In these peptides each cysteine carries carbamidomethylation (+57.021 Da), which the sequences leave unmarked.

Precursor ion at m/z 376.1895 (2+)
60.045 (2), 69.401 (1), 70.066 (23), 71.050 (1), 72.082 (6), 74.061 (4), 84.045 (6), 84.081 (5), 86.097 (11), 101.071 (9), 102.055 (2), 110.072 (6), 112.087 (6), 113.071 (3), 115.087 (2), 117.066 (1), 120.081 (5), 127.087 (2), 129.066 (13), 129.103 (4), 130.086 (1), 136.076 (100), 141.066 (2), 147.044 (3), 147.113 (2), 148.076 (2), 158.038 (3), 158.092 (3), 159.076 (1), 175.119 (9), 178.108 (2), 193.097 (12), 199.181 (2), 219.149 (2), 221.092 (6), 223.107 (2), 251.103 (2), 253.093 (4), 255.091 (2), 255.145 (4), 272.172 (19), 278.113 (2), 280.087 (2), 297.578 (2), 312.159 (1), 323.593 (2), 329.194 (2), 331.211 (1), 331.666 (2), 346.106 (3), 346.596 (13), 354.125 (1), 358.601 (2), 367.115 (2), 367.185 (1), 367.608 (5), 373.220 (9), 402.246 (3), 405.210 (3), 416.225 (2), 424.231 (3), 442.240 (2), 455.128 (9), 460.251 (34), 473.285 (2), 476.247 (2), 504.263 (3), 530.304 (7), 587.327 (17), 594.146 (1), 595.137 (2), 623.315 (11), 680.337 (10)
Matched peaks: {"y1": 175.12, "y2": 272.17, "y3": 373.22, "y4": 460.25, "y5": 623.32, "y5++": 312.16, "y6": 680.34, "b2": 129.07, "y1-NH3": 158.09, "y2-NH3": 255.15, "y4-H2O": 442.24, "y6-H2O++": 331.67, "a2": 101.07, "prec-H2O++": 367.19, "internal GY-CO": 193.10, "internal GY": 221.09, "internal YS-CO": 223.11, "internal YS": 251.10, "S immonium": 60.05, "P immonium": 70.07, "T immonium": 74.06, "R-NH3 immonium": 112.09, "Y immonium": 136.08}
Interpretation: AGYSTPR - very strong, 99%
Modifications: none; Cleavages seen: 6 of 6; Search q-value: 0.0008; Measured neutral mass: 750.364 Da; Order taken from the database: none

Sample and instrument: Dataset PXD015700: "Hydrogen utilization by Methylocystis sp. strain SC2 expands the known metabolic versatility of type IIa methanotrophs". Taxonomy: Methylocystis hydrogenophila. The sample: strain: SC2; material: cells. Digestion: trypsin. The mass spectrometer used for acquisition was Q Exactive.